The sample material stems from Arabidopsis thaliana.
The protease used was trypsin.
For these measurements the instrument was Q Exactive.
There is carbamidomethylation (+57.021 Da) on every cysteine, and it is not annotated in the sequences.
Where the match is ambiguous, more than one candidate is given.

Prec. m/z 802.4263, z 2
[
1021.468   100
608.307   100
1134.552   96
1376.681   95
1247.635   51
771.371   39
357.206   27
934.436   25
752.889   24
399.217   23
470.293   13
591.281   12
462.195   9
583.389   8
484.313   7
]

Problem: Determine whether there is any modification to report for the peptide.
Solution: Modifications to report: none.

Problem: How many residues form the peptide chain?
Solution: 13 residues long.

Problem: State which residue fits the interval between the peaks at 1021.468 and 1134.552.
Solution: Here the gap is 113.084, a match for leucine or isoleucine (L/I) with its residue mass of 113.084.

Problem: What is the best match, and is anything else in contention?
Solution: {"VKEILSYYPSNYK": 0.99}

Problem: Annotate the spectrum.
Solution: 484.313 = internal-KEIL | 583.389 = b5 | 591.281 = y5-NH3 | 608.307 = y5 | 752.889 = y12++ | 771.371 = y6 | 934.436 = y7 | 1021.468 = y8 | 1134.552 = y9 | 1247.635 = y10 | 1376.681 = y11

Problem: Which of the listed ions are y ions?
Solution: y5, y6, y7, y8, y9, y10, y11 and y12.

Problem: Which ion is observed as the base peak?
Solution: At m/z 1021.468: y8, corresponding to the last 8 residues (SYYPSNYK), charge 1+.